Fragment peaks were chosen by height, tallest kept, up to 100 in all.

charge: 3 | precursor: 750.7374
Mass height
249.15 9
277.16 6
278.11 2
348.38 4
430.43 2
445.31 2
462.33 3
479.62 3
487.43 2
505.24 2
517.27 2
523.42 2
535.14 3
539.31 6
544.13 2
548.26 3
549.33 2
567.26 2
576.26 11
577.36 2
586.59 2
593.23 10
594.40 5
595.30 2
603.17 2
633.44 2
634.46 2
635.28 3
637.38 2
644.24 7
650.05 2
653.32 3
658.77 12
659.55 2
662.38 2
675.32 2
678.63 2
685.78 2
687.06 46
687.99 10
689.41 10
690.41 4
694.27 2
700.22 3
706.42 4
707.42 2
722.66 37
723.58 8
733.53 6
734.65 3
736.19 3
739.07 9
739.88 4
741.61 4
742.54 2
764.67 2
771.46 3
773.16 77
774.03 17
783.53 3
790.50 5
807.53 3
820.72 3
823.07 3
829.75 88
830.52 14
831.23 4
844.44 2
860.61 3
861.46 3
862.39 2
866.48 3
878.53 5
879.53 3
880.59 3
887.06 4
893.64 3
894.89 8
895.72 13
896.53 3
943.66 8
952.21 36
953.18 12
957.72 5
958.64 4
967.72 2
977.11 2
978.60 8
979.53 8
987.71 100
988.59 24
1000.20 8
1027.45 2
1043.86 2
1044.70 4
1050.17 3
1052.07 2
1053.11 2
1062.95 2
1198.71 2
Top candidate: YLANMLTAGNDEPIIFALKR, probability 0.99
PTMs: none | Monoisotopic mass: 2249.1878 Da | Explained intensity: 62% | Bonds covered: 9 of 19 | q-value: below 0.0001
Annotation:
860.61: y7
957.72: y8 +P
687.06: y12++
722.66: y13++ +A
773.16: y14++ +T
829.75: y15++ +L
952.21: y17++ +NM
987.71: y18++ +A
277.16: b2 +YL
462.33: b4 +AN
593.23: b5 +M
706.42: b6 +L
807.53: b7 +T
878.53: b8 +A
978.60: y18-H2O++
576.26: b5-NH3
689.41: b6-NH3
861.46: b8-NH3
249.15: a2
658.77: y11++ or y18+++
577.36: b5-NH3 13C
594.40: b5 13C
690.41: b6-NH3 13C
707.42: b6 13C
862.39: b8-NH3 13C
879.53: b8 13C
958.64: y8 13C

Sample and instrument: The study covers Bathymodiolus thermophilus and Bathymodiolus azoricus. Peptides were generated by digestion with trypsin. Expect fragment mass errors of up to 0.5 m/z.